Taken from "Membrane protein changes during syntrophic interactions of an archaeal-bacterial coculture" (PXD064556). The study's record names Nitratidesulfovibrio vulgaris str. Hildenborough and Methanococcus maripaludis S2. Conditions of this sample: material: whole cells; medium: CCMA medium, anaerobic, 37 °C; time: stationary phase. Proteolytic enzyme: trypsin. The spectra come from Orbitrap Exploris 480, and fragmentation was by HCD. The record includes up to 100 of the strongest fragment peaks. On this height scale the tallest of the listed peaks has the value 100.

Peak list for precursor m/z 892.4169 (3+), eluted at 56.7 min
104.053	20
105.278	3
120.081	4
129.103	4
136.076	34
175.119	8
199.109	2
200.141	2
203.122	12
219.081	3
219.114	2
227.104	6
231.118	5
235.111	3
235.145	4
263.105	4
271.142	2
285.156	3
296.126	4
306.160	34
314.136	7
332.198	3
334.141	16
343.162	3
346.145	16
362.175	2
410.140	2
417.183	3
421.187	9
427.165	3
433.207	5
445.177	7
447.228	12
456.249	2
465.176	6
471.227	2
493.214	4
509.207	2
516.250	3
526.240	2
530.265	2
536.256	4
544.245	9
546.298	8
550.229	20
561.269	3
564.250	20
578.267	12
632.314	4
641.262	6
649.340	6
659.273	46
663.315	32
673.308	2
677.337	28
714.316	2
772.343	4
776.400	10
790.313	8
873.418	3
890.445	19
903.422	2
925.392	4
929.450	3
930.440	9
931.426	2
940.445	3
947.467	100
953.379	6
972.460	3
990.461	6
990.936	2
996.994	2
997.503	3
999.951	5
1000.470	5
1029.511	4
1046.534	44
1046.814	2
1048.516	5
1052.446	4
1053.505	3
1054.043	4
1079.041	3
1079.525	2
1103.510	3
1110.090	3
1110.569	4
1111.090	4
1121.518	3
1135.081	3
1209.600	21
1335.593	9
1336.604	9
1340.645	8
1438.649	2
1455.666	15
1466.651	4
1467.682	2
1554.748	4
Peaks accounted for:
- 104.053: immonium M
- 120.081: immonium F
- 136.076: immonium Y
- 175.119: y(1)
- 199.109: int(PE-28)
- 203.122: a(2)
- 219.081: int(SM)
- 219.114: int(FA)
- 227.104: int(PE)
- 231.118: b(2)
- 263.105: int(DF)
- 271.142: int(VGN)
- 285.156: int(GNL)
- 296.126: int(PES-18)
- 306.160: y(2)
- 314.136: int(PES)
- 332.198: int(FAL)
- 334.141: int(DFA)
- 346.145: b(3)
- 362.175: int(VDF)
- 410.140: int(DMY)
- 421.187: y(3)
- 433.207: int(VDFA)
- 445.177: int(PESM)
- 447.228: int(DFAL)
- 493.214: b(4)
- 509.207: int(VDMY)
- 536.256: a(5)
- 544.245: int(PESMV)
- 550.229: y(4)
- 564.250: b(5)
- 649.340: a(6)
- 659.273: int(PESMVD)
- 663.315: y(5)
- 677.337: b(6)
- 776.400: y(6)
- 873.418: y(7)-17
- 890.445: y(7)
- 903.422: b(8)
- 929.450: y(8)-18
- 930.440: y(8)-17
- 947.467: y(8)
- 972.460: b(9)-18
- 990.461: b(9)
- 999.951: y(17)^2
- 1029.511: y(9)-17
- 1046.534: y(9)
- 1121.518: b(10)
- 1209.600: y(10)
- 1335.593: b(12)
- 1336.604: b(12) M+1
- 1340.645: y(11)
- 1438.649: y(12)-17
- 1455.666: y(12)
- 1466.651: b(13)
- 1554.748: y(13)
ID: MVDFALPESMVDMYVGNLIEDMR 0.99
Mods: none
Precursor mass error: +5.1 ppm
Matched intensity: 81%
Bond coverage: 20 of 22
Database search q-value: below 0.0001
Taxon: Nitratidesulfovibrio vulgaris
Order not shown by the fragments: M1-V2, P7-E8